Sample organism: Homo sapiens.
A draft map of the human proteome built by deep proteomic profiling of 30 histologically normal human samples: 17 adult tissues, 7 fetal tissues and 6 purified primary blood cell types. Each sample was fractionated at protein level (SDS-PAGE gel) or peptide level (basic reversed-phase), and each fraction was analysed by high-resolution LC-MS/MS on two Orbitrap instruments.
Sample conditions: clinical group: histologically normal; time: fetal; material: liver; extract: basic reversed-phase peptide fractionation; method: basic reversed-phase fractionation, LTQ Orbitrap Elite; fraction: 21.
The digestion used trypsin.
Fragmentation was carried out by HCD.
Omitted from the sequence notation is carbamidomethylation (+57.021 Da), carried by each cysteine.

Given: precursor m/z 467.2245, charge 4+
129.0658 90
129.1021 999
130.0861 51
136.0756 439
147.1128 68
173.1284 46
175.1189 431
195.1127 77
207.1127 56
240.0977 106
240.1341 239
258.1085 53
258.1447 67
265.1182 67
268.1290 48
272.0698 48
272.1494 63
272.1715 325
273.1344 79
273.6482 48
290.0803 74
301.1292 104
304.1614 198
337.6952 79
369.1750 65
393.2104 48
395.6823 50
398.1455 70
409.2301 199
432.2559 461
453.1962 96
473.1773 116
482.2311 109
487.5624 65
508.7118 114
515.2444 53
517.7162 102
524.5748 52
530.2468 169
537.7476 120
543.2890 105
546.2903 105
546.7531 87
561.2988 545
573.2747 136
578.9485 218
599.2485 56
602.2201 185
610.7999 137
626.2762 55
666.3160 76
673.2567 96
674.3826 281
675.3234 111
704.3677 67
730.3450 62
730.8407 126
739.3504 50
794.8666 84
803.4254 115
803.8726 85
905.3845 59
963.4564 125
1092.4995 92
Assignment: MKEQEKECELEKER
Confidence in the match: firm
Mods: only the fixed ones
Chemical formula: C75H128N22O29S2
Calculated monoisotopic mass: 1864.8659 Da
Matched intensity: 51%
Protein match: Protein PRRC2C (PRRC2C, Q9Y520)
Protein positions: 580-593
Species: Homo sapiens
Peaks accounted for: 175.1189 = y1 | 304.1614 = y2 | 432.2559 = y3 | 561.2988 = y4 | 674.3826 = y5 | 337.6952 = y5^2 | 803.4254 = y6 | 963.4564 = y7 | 482.2311 = y7^2 | 1092.4995 = y8 | 546.7531 = y8^2 | 610.7999 = y9^2 | 675.3234 = y10^2 | 739.3504 = y11^2 | 803.8726 = y12^2 | 578.9485 = y13^3 | 543.2890 = y4-H2O | 272.1494 = y4-H2O^2 | 393.2104 = y6-H2O^2 | 537.7476 = y8-H2O^2 | 666.3160 = y10-H2O^2 | 730.3450 = y11-H2O^2 | 730.8407 = y11-NH3^2 | 794.8666 = y12-H2O^2 | 240.0977 = int(EQ-H2O) | 240.1341 = int(KE-H2O) | 258.1085 = int(EQ) | 258.1447 = int(KE) | 272.0698 = int(EC-H2O) | 290.0803 = int(EC) | 515.2444 = int(KEQE)